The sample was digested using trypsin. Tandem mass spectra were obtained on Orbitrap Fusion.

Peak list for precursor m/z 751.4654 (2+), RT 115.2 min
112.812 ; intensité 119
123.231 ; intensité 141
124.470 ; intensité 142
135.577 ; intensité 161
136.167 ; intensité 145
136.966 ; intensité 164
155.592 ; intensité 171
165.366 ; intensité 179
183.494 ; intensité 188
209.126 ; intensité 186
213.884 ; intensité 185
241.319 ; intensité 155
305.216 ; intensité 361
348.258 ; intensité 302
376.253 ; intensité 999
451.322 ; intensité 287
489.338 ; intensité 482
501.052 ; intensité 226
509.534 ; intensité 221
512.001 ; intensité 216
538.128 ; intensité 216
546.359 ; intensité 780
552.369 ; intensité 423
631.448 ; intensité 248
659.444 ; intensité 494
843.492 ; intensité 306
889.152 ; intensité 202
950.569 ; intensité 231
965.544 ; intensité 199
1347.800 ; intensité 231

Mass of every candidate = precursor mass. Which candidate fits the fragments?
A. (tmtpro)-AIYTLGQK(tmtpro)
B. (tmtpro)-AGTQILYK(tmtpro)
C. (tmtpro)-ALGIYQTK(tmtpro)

Choose C, (tmtpro)-ALGIYQTK(tmtpro). b and y ion matches: 3 for A, 2 for B and 8 for C.

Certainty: 0.99
Marked peaks:
mz,ion
305.216,intact tag
348.258,a1
376.253,b1
451.322,y1
489.338,b2
546.359,b3
552.369,y2
631.448,a4
659.444,b4
843.492,y4
950.569,b6